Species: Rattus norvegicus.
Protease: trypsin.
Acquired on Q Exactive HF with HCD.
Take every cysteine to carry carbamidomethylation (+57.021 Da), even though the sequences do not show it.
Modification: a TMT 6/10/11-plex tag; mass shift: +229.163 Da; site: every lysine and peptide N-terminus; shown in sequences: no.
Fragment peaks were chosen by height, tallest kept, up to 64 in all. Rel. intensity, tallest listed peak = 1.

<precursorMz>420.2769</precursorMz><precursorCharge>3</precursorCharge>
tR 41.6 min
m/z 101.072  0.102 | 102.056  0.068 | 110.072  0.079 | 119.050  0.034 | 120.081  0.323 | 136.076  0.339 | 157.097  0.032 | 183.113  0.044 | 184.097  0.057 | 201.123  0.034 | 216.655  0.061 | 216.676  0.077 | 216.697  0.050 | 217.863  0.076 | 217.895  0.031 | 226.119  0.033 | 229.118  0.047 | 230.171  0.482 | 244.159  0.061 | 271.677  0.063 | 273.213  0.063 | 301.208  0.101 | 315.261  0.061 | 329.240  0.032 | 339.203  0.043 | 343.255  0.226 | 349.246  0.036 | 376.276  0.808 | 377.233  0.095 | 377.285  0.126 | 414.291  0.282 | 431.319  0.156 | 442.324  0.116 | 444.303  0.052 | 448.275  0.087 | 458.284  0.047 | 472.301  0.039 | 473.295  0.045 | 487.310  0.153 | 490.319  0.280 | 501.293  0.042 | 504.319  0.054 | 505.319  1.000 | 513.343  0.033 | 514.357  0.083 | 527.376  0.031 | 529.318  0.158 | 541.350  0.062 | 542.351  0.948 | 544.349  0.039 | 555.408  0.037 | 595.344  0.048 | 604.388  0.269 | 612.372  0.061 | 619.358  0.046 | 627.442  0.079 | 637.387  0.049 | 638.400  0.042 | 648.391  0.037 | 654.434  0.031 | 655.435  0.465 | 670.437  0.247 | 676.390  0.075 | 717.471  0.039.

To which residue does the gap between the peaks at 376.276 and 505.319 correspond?
Spacing 129.043 -> glutamate (E), residue mass 129.043.

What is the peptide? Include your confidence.
LAQLVEK, 0.99

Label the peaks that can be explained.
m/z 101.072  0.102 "immonium Q" | 102.056  0.068 "immonium E" | 110.072  0.079 "none" | 119.050  0.034 "none" | 120.081  0.323 "none" | 136.076  0.339 "none" | 157.097  0.032 "none" | 183.113  0.044 "none" | 184.097  0.057 "none" | 201.123  0.034 "internal VE-CO" | 216.655  0.061 "none" | 216.676  0.077 "none" | 216.697  0.050 "none" | 217.863  0.076 "none" | 217.895  0.031 "none" | 226.119  0.033 "none" | 229.118  0.047 "internal VE" | 230.171  0.482 "whole tag" | 244.159  0.061 "y2-H2O++" | 271.677  0.063 "none" | 273.213  0.063 "none" | 301.208  0.101 "none" | 315.261  0.061 "a1+" | 329.240  0.032 "none" | 339.203  0.043 "none" | 343.255  0.226 "b1+" | 349.246  0.036 "none" | 376.276  0.808 "y1+" | 377.233  0.095 "none" | 377.285  0.126 "none" | 414.291  0.282 "b2+" | 431.319  0.156 "none" | 442.324  0.116 "none" | 444.303  0.052 "none" | 448.275  0.087 "none" | 458.284  0.047 "none" | 472.301  0.039 "none" | 473.295  0.045 "none" | 487.310  0.153 "y2-H2O+" | 490.319  0.280 "none" | 501.293  0.042 "none" | 504.319  0.054 "none" | 505.319  1.000 "y2+" | 513.343  0.033 "none" | 514.357  0.083 "a3+" | 527.376  0.031 "none" | 529.318  0.158 "none" | 541.350  0.062 "none" | 542.351  0.948 "b3+" | 544.349  0.039 "none" | 555.408  0.037 "none" | 595.344  0.048 "none" | 604.388  0.269 "y3+" | 612.372  0.061 "none" | 619.358  0.046 "none" | 627.442  0.079 "a4+" | 637.387  0.049 "none" | 638.400  0.042 "none" | 648.391  0.037 "none" | 654.434  0.031 "none" | 655.435  0.465 "b4+" | 670.437  0.247 "none" | 676.390  0.075 "none" | 717.471  0.039 "y4+".

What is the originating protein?
Syntaxin binding protein 3 (Stxbp3, Q99PV2), residues 207 to 213.

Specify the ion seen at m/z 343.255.
For m/z 343.255, the assignment is b1+: the first residue (L), charge 1+.